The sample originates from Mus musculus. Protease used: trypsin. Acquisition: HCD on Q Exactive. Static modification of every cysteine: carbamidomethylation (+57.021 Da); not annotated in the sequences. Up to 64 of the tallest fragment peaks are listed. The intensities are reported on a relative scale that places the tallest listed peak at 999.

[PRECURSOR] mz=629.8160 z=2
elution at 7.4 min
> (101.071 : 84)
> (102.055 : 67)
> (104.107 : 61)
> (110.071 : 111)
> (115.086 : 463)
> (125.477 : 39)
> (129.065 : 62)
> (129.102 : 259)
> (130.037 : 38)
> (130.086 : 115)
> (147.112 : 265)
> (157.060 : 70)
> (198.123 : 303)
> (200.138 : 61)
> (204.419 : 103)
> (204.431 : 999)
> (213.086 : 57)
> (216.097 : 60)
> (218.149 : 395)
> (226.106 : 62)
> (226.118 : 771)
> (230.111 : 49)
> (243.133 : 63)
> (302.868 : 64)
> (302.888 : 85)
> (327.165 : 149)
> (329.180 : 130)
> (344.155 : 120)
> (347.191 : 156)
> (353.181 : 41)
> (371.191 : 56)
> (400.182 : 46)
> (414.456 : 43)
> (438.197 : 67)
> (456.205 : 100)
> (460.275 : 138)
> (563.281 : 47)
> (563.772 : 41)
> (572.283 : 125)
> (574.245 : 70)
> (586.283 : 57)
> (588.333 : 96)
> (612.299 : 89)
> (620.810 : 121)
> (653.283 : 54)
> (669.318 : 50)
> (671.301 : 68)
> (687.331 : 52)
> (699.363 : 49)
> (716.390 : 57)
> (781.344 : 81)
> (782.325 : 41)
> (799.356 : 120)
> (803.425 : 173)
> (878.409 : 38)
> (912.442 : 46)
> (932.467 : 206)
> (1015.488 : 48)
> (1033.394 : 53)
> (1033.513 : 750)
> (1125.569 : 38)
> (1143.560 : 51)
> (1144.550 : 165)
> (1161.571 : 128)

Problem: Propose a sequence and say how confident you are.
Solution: PQTESQQLEAK
Conf.: high
Competing matches: none found

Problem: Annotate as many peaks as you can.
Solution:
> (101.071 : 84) Imm-Q
> (102.055 : 67) Imm-E
> (104.107 : 61) n/a
> (110.071 : 111) n/a
> (115.086 : 463) n/a
> (125.477 : 39) n/a
> (129.065 : 62) n/a
> (129.102 : 259) y1-H2O
> (130.037 : 38) n/a
> (130.086 : 115) y1-NH3
> (147.112 : 265) y1
> (157.060 : 70) n/a
> (198.123 : 303) a2
> (200.138 : 61) y2-H2O
> (204.419 : 103) n/a
> (204.431 : 999) n/a
> (213.086 : 57) n/a
> (216.097 : 60) int. SQ
> (218.149 : 395) y2
> (226.106 : 62) n/a
> (226.118 : 771) b2
> (230.111 : 49) int. QT
> (243.133 : 63) int. LE
> (302.868 : 64) n/a
> (302.888 : 85) n/a
> (327.165 : 149) b3
> (329.180 : 130) y3-H2O
> (344.155 : 120) int. SQQ
> (347.191 : 156) y3
> (353.181 : 41) int. QLE-H2O
> (371.191 : 56) int. QLE
> (400.182 : 46) n/a
> (414.456 : 43) n/a
> (438.197 : 67) b4-H2O
> (456.205 : 100) b4
> (460.275 : 138) y4
> (563.281 : 47) n/a
> (563.772 : 41) n/a
> (572.283 : 125) y10-H2O²⁺
> (574.245 : 70) n/a
> (586.283 : 57) n/a
> (588.333 : 96) y5
> (612.299 : 89) n/a
> (620.810 : 121) p-H2O²⁺
> (653.283 : 54) b6-H2O
> (669.318 : 50) n/a
> (671.301 : 68) b6
> (687.331 : 52) n/a
> (699.363 : 49) y6-NH3
> (716.390 : 57) y6
> (781.344 : 81) b7-H2O
> (782.325 : 41) b7-NH3
> (799.356 : 120) b7
> (803.425 : 173) y7
> (878.409 : 38) n/a
> (912.442 : 46) b8
> (932.467 : 206) y8
> (1015.488 : 48) n/a
> (1033.394 : 53) n/a
> (1033.513 : 750) y9
> (1125.569 : 38) n/a
> (1143.560 : 51) y10-H2O
> (1144.550 : 165) y10-NH3
> (1161.571 : 128) y10

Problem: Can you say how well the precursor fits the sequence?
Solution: The m/z should be 629.8173 in theory, so the error is -2.1 ppm.